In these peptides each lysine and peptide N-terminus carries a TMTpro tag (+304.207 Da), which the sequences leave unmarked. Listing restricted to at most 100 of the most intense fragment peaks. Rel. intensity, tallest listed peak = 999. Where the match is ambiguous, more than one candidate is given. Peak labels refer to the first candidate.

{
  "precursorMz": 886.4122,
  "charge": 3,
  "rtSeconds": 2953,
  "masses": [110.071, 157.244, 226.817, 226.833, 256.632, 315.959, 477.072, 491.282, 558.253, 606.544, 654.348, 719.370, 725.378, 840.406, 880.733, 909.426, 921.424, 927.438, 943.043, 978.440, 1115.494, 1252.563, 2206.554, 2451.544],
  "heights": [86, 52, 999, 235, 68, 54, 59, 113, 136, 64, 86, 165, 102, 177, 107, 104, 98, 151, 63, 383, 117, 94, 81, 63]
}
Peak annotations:
110.071: immonium H
491.282: b2+
558.253: y11++
654.348: b3+
719.370: y7+
725.378: b4+
840.406: b5+
880.733: prec-NH3+++
909.426: y18++
921.424: y9+
927.438: b6+
978.440: y10+
1115.494: y11+
What it could be:
1. ADYADSLTENGTHGSDSVESAAR (prob. 90%)
Bonds covered: 9 of 22; Order not shown by the fragments: A1-D2, L7-T12, S15-D16, S17-R23

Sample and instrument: Proteolytic enzyme: trypsin. The mass spectrometer was Orbitrap Fusion Lumos.